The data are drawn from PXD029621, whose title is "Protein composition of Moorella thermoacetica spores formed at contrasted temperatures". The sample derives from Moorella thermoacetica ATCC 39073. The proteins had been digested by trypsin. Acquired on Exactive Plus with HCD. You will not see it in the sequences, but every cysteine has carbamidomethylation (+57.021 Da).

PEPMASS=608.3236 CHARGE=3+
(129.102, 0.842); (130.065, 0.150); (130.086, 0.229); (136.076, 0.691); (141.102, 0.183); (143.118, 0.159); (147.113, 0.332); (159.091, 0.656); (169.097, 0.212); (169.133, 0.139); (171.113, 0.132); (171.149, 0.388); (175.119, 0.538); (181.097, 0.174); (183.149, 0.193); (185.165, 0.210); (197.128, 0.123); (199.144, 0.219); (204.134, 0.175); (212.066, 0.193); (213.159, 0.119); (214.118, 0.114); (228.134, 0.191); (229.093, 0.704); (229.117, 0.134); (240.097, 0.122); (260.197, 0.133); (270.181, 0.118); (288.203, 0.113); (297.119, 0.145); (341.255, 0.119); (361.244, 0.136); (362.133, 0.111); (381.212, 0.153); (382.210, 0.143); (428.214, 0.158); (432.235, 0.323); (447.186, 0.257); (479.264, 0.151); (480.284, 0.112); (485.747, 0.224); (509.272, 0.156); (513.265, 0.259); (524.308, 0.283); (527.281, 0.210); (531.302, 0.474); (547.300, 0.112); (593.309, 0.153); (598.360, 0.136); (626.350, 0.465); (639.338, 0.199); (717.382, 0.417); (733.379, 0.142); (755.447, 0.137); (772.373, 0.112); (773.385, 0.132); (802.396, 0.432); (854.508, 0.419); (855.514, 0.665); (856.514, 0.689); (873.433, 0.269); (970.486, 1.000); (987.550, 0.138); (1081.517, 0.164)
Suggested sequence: VVEQGLVQPAYDYTLK
Estimated probability: 99%
PTMs: none
Theoretical neutral mass: 1821.9513 Da
Precursor mass error: -1.3 ppm
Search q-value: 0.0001
Observed mass: 1821.949 Da
Annotated peaks: y8 (970.486); y1-H2O (129.102); imm(Y) (136.076); b6 (626.350); y6 (802.396); a2 (171.149); y1 (147.113); y4 (524.308); y7 (873.433); b5 (513.265); int PAYD (447.186); y1-NH3 (130.086); y8(2+) (485.747); b2 (199.144); y5 (639.338); y9-NH3 (1081.517); y7-H2O(2+) (428.214); y3 (361.244); y2 (260.197); int GLV (270.181)